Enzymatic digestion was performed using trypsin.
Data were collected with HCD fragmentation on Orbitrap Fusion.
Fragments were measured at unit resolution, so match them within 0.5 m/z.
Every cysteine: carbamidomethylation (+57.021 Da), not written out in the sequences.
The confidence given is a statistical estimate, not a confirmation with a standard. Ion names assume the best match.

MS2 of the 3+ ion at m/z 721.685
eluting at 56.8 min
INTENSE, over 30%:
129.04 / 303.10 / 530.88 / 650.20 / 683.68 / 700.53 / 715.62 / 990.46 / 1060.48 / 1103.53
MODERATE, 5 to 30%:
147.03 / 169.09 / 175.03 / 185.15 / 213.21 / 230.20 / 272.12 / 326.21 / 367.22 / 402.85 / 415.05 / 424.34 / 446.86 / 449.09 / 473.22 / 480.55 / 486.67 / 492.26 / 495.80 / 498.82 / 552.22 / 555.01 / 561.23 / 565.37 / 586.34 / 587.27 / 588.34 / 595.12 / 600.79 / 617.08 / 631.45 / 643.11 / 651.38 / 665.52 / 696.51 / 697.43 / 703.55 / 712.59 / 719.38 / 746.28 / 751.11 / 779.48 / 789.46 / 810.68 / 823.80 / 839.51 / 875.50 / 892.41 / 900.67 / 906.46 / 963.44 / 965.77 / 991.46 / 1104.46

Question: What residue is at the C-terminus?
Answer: Lysine (K)

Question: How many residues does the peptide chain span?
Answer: 18 residues.

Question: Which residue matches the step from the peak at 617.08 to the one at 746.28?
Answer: The gap is 129.20, which matches glutamate (E), residue mass 129.04.

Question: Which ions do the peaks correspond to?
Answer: y1 = 147.03 | y2 = 303.10 | y5 = 650.20 | y6 = 779.48 | y7 = 892.41 | y7++ = 446.86 | y8 = 963.44 | y9 = 1060.48 | y9++ = 530.88 | y10++ = 587.27 | y16+++ = 631.45 | b2 = 272.12 | b3++ = 185.15 | b5 = 617.08 | b6 = 746.28 | b8 = 990.46 | b8++ = 495.80 | b9 = 1103.53 | b9++ = 552.22 | b10++ = 600.79 | y1-H2O = 129.04 | y4-H2O = 561.23 | y12-H2O++ = 700.53 | y17+++ or b12-H2O++ = 683.68 | b7 or y7-NH3 = 875.50 | parent-H2O+++ = 715.62 | y5 isotope = 651.38 | b8 isotope = 991.46 | b9 isotope = 1104.46

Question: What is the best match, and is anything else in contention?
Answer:
  DRPFTEEDLPAIEAEM(ox)RK [almost certain]

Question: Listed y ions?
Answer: y1, y2, y5, y6, y7, y8, y9, y10 and y16.